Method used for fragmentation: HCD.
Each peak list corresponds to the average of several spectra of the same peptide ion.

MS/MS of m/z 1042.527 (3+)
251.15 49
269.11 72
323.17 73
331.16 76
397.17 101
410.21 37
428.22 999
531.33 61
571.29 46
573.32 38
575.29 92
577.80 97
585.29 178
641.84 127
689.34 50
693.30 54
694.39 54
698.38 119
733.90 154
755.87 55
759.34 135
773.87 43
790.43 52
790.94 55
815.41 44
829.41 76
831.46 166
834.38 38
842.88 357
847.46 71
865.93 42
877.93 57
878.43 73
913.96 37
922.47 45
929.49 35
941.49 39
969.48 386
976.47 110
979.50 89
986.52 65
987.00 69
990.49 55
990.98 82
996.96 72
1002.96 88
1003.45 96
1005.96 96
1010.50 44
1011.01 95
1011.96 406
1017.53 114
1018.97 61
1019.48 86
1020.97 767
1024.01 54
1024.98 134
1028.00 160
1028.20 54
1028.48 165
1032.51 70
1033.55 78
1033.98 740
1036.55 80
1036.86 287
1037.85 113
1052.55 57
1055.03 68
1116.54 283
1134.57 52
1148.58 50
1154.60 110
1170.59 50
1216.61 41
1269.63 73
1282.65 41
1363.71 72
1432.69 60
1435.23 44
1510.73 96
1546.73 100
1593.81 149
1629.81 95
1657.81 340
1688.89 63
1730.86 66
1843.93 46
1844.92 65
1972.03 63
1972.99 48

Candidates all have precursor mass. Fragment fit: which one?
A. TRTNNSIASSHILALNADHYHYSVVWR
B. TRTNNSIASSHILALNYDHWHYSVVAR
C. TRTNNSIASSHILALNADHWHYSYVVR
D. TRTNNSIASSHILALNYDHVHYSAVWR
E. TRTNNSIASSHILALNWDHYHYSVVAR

The answer is B. For the b and y ions, the match counts are 16 for A, 27 for B, 17 for C, 23 for D and 20 for E.

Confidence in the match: 99%
Annotated peaks: y5 at 531.33 | y9^2 at 577.80 | b11^2 at 585.29 | b12^2 at 641.84 | y6 at 694.39 | b13^2 at 698.38 | b14^2 at 733.90 | y12^2 at 773.87 | b15^2 at 790.43 | b15^2+i at 790.94 | y7 at 831.46 | b16^2 at 847.46 | y14^2 at 865.93 | y15-NH3^2 at 913.96 | y15^2 at 922.47 | b18^2 at 986.52 | y8 at 1017.53 | b10 at 1032.51 | parent-NH3^3 at 1036.86 | b19^2 at 1055.03 | y19^2 at 1134.57 | y9 at 1154.60 | b21^2 at 1216.61 | y10 at 1269.63 | b12 at 1282.65 | y11 at 1432.69 | y12 at 1546.73 | y14 at 1730.86 | y15 at 1843.93 | y15+i at 1844.92 | b18 at 1972.03